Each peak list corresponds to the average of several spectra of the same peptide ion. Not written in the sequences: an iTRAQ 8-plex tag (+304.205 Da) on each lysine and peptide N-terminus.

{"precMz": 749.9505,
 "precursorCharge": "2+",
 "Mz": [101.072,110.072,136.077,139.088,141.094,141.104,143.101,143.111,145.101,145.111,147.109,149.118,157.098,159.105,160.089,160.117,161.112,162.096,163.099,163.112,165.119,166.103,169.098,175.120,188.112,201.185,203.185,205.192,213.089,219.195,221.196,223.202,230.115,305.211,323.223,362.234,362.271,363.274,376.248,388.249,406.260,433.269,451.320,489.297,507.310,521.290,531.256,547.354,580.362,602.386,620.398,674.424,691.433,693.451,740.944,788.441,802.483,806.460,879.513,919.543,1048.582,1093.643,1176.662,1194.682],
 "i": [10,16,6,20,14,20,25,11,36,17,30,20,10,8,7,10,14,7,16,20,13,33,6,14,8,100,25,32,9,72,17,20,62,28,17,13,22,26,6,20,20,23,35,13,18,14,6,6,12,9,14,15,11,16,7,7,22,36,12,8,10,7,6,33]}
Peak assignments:
451.320	y1 +K
580.362	y2 +E
693.451	y3 +I
879.513	y5 +AD
1093.643	y7 +TI
406.260	b1 +T
507.310	b2 +T
620.398	b3 +I
691.433	b4 +A
806.460	b5 +D
919.543	b6 +I
1048.582	b7 +E
489.297	b2-18
602.386	b3-18
788.441	b5-18
740.944	precursor-18^2
305.211	cleaved tag
Best hit: TTIADIEK [confident]
Mods: only the fixed ones
Intensity explained: 21%
Backbone bonds with an ion: 7 of 7
Protein match: Outer membrane protein assembly factor BamA (bamA, P0A940)
Position in protein: 128-135
Protein's organism: Escherichia coli
Order taken from the database: none

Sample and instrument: Source species: Escherichia coli. The spectra were recorded with HCD fragmentation.